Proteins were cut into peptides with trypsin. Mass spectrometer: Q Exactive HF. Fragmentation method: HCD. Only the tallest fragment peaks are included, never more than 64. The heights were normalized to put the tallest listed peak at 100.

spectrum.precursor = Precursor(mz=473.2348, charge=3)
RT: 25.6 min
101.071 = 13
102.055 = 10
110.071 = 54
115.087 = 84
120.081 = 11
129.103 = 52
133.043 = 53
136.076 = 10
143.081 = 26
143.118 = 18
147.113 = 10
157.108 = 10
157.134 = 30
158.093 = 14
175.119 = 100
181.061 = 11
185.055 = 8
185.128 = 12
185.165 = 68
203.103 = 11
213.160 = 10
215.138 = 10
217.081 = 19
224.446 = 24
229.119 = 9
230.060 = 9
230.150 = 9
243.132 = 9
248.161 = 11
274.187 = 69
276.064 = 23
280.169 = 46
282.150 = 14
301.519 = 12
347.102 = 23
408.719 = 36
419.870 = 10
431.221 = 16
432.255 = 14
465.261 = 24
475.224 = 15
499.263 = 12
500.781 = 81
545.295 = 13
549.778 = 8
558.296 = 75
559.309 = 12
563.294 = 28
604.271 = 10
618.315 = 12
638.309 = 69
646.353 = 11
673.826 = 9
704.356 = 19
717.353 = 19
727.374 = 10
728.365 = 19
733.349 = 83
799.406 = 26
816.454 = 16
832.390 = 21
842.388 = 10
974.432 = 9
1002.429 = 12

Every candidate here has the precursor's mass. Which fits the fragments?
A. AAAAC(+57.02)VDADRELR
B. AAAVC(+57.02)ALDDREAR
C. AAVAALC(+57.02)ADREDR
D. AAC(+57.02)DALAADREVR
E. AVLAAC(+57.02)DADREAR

Candidate D: AAC(+57.02)DALAADREVR. The matched b and y ions number 4 for A, 4 for B, 5 for C, 10 for D and 4 for E.

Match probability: 99%
Ions assigned: 102.055 (imm. E) | 115.087 (a(2)) | 133.043 (imm. C(cam)) | 143.081 (b(2)) | 157.108 (y(1)-H2O) | 157.134 (int. AL-CO) | 158.093 (y(1)-NH3) | 175.119 (y(1)) | 185.128 (int. AL) | 229.119 (int. EV) | 274.187 (y(2)) | 276.064 (int. C(+57.02)D) | 280.169 (y(4) 2+) | 347.102 (int. AC(+57.02)D) | 408.719 (y(7) 2+) | 465.261 (y(8) 2+) | 500.781 (y(9) 2+) | 549.778 (y(10)-NH3 2+) | 558.296 (y(10) 2+) | 638.309 (y(11) 2+) | 673.826 (y(12) 2+) | 728.365 (y(6)-NH3) | 799.406 (y(7)-NH3)